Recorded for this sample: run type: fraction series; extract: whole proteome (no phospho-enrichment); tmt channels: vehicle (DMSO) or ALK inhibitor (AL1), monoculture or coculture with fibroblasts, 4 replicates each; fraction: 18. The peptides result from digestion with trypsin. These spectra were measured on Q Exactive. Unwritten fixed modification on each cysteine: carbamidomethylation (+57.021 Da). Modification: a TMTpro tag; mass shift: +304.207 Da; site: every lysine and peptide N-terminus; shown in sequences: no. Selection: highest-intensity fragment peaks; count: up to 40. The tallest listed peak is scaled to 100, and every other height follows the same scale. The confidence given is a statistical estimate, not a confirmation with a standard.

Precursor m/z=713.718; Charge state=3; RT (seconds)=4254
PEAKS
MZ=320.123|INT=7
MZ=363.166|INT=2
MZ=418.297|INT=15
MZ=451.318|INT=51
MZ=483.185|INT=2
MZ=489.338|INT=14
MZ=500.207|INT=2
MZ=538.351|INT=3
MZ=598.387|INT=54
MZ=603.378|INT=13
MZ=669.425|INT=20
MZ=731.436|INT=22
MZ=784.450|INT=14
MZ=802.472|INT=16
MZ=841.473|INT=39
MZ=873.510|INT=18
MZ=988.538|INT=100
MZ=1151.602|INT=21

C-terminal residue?
Lysine, written K.

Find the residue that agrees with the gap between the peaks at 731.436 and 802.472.
The gap is 71.036, which matches alanine (A), residue mass 71.037.

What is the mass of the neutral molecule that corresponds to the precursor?
Neutral mass = 3 × (m/z − 1.00728) = 2138.132 Da.

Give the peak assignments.
y1 at 451.32, y2 at 598.39, y3 at 669.43, y4 at 784.45, y5 at 841.47, b1 at 418.30, b2 at 489.34, b3 at 603.38, b4 at 731.44, b5 at 802.47, b6 at 873.51, b7 at 988.54, b8 at 1151.60, int. FGD at 320.12, int. DYFG at 483.19

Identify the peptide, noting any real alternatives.
#1 LANQAADYFGDAFK	99%

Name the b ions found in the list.
b1, b2, b3, b4, b5, b6, b7 and b8.